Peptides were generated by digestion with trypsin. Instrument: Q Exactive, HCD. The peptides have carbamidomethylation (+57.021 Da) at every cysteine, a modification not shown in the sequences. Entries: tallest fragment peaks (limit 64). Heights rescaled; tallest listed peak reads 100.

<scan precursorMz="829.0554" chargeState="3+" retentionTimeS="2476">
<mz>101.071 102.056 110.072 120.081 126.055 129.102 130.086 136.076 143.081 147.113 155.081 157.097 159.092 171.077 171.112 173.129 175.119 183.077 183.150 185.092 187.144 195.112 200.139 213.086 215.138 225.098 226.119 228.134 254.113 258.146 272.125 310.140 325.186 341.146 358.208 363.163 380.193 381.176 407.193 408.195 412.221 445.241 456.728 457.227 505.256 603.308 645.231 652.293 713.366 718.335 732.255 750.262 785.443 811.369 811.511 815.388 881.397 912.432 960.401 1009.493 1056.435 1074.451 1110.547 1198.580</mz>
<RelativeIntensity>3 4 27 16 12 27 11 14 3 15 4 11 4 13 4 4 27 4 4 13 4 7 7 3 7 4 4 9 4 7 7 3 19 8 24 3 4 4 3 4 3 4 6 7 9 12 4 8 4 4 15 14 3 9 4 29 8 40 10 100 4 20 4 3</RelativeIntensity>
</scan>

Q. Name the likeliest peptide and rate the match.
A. {"SPSSCGSSPLNITSTPPPDASSPGGK": "99%"}

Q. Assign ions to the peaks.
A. 129.102 -> y1-H2O; 130.086 -> y1-NH3; 147.113 -> y1; 155.081 -> int. PG; 157.097 -> a2; 185.092 -> b2; 187.144 -> int. IT-CO; 195.112 -> int. PP; 200.139 -> int. LN-CO; 213.086 -> int. PD; 215.138 -> int. IT; 228.134 -> int. LN; 254.113 -> b3-H2O; 272.125 -> b3; 310.140 -> int. PPD; 325.186 -> int. PLN; 341.146 -> b4-H2O; 358.208 -> y4; 381.176 -> int. PPDA; 407.193 -> int. PPPD; 408.195 -> y9^2; 412.221 -> int. SPLN; 445.241 -> y5; 456.728 -> y10^2; 457.227 -> y10^2 13C; 505.256 -> y11^2; 603.308 -> y7; 645.231 -> b7-H2O; 718.335 -> y8; 732.255 -> b8-H2O; 750.262 -> b8; 815.388 -> y9; 912.432 -> y10; 960.401 -> b10; 1009.493 -> y11; 1056.435 -> b11-H2O; 1074.451 -> b11; 1110.547 -> y12

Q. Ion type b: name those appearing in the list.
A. b2, b3, b8, b10 and b11.

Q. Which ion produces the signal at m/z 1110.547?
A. Assignment for m/z 1110.547: y12, i.e. the last 12 residues (TPPPDASSPGGK), charge 1+.

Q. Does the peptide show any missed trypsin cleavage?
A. Missed cleavages: none.